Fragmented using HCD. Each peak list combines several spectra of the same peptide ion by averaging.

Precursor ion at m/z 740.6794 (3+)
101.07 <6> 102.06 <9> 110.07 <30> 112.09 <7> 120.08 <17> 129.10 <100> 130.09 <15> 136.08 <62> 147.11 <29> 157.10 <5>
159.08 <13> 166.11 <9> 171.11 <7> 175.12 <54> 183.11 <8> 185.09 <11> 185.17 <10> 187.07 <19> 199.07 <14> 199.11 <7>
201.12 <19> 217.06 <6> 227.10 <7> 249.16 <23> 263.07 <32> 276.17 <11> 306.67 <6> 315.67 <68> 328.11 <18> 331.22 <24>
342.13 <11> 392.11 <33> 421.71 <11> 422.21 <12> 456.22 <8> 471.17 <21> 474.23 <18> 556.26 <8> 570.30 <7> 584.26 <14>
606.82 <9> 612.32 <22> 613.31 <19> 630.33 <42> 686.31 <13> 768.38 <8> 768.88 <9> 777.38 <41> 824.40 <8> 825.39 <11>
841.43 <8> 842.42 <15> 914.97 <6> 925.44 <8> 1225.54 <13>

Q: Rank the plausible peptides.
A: M(+15.99)DEFKPEDELKPDPSDRR, 99%

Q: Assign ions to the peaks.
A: immonium E = 102.06 | immonium R-NH3 = 112.09 | immonium F = 120.08 | internal PS-CO = 157.10 | y2++ = 166.11 | y1+ = 175.12 | internal PS = 185.09 | b2-CH4SO+ = 199.07 | internal PE-CO = 199.11 | internal PE = 227.10 | b2+ = 263.07 | internal FK = 276.17 | y5-H2O++ = 306.67 | y5++ = 315.67 | b3-CH4SO+ = 328.11 | y2+ = 331.22 | internal PED = 342.13 | b3+ = 392.11 | y7++ = 421.71 | y7++ M+1 = 422.21 | internal PSDR = 456.22 | internal PEDE = 471.17 | internal PEDEL = 584.26 | y10++ = 606.82 | y5-H2O+ = 612.32 | y5-NH3+ = 613.31 | y5+ = 630.33 | y13-H2O++ = 768.38 | y13-H2O++ M+1 = 768.88 | y13++ = 777.38 | y7-H2O+ = 824.40 | y7-NH3+ = 825.39 | y14++ = 841.43 | y7+ = 842.42 | y15++ = 914.97